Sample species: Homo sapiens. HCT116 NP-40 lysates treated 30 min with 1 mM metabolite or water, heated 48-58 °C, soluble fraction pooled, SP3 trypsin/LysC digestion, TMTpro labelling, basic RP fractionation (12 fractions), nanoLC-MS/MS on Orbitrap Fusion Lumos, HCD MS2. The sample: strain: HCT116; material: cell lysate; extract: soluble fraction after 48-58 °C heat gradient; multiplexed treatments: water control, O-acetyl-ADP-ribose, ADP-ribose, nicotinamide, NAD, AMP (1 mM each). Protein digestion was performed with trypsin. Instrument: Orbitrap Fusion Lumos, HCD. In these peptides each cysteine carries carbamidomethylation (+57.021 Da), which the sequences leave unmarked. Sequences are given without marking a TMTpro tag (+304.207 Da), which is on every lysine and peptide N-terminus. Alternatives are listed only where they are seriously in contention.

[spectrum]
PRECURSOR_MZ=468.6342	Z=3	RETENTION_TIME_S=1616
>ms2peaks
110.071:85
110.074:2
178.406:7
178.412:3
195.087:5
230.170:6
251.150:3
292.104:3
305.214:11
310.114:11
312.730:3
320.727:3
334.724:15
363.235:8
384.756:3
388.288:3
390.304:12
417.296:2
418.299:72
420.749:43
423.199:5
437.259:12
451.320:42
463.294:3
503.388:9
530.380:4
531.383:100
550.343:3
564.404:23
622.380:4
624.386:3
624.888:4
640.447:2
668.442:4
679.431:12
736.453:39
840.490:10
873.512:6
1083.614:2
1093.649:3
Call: LLHGDIK [tentative, 40%] or LIHGDIK [doubtful, 30%] or IIHGDIK [doubtful, 30%]
Observed mass: 1402.881 Da
Assigned peaks (best match):
  110.071 immonium H
  195.087 int. HG
  251.150 int. LH
  305.214 whole tag
  310.114 int. HGD
  334.724 b3²⁺
  363.235 b4²⁺
  390.304 a1
  418.299 b1
  420.749 b5²⁺
  423.199 int. LHGD
  437.259 y5²⁺
  451.320 y1
  503.388 a2
  531.383 b2
  564.404 y2
  640.447 a3
  668.442 b3
  679.431 y3
  736.453 y4
  840.490 b5
  873.512 y5